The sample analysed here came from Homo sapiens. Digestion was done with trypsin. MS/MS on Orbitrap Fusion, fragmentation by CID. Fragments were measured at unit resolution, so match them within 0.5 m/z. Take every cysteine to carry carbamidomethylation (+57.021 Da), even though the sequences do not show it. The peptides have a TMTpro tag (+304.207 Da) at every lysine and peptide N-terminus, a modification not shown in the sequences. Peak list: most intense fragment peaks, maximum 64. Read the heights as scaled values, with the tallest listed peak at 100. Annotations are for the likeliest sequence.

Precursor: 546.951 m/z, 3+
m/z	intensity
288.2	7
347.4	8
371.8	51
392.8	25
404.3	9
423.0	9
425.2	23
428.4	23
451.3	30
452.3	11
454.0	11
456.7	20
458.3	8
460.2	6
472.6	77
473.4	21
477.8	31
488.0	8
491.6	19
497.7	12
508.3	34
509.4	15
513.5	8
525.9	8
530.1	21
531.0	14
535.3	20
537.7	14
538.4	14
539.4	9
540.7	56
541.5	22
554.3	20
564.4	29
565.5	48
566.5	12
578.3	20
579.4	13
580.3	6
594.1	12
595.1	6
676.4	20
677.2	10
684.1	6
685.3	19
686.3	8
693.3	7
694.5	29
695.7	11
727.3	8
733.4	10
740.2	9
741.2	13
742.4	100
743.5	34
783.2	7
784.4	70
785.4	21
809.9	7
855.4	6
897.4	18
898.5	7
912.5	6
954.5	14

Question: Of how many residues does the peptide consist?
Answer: The peptide is 11 residues long.

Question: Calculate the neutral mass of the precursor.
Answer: In daltons, 1637.831, from (m/z − 1.00728) × 3.

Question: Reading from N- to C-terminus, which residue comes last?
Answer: Arginine, written R.

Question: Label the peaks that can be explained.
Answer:
ion	m/z
y2 +LR	288.2
y3 +H	425.2
y4 +E	554.3
y5 +M	685.3
y6 +G	742.4
y6 2+	371.8
y7 +L	855.4
y7 2+	428.4
y8 +G	912.5
y8 2+	456.7
y9 2+ +Y	538.4
b1 +V	404.3
b2 +C	564.4
b4 +YG	784.4
b5 +L	897.4
b6 +G	954.5
b6 2+	477.8
b9 2+ +MEH	676.4
y5 iso1	686.3
y6 iso1	743.5
b4 iso1	785.4
b5 iso1	898.5

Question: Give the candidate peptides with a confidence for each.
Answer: VCYGLGMEHLR (almost certain, 99%)

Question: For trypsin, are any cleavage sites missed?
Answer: No missed cleavages.

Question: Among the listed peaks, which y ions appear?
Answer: y2, y3, y4, y5, y6, y7, y8 and y9.

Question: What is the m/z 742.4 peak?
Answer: m/z 742.4 is labelled y6, which refers to the last 6 residues (GMEHLR), charge 1+.

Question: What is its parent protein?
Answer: Receptor tyrosine-protein kinase erbB-2 (ERBB2, P04626), residues 341 to 351.